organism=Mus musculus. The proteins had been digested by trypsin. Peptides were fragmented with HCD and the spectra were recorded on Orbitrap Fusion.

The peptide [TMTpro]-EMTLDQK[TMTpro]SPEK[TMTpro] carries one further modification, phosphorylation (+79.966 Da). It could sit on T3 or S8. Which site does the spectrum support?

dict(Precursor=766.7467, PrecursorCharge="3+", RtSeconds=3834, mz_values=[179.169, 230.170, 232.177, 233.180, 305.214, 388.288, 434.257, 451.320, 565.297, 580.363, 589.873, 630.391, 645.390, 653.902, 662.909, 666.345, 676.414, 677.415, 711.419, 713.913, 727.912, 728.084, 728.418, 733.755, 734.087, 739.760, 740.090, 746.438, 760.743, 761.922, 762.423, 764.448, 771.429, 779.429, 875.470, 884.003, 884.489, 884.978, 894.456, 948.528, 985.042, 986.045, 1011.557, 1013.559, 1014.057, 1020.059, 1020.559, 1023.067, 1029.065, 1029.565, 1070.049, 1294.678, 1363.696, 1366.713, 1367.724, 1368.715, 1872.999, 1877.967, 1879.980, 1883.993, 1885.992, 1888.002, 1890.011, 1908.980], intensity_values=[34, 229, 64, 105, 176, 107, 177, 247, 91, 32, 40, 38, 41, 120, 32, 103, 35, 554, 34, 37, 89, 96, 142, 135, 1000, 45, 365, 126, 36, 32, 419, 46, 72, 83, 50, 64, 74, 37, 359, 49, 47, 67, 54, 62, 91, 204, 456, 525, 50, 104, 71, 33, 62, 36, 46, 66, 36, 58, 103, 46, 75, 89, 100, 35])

b3 at 666.345, b7^2 at 727.912 and b5 at 894.456 can be explained by S8 but not by T3. S8 bears the modification, and the peptide is [TMTpro]-EMTLDQK[TMTpro]S[Phospho]PEK[TMTpro].

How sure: 0.99
Marked peaks:
* 305.21 = cleaved tag
* 434.26 = b1
* 451.32 = y1
* 565.30 = b2
* 580.36 = y2
* 589.87 = y5-98^2
* 653.90 = y6-98^2
* 666.35 = b3
* 677.42 = y3
* 711.42 = y7-98^2
* 727.91 = b7^2
* 728.42 = b7^2 13C
* 734.09 = parent-98^3
* 746.44 = y4-98
* 760.74 = parent-18^3
* 762.42 = b8-98^2
* 779.43 = b4
* 875.47 = b10-98^2
* 884.00 = y10-98^2
* 894.46 = b5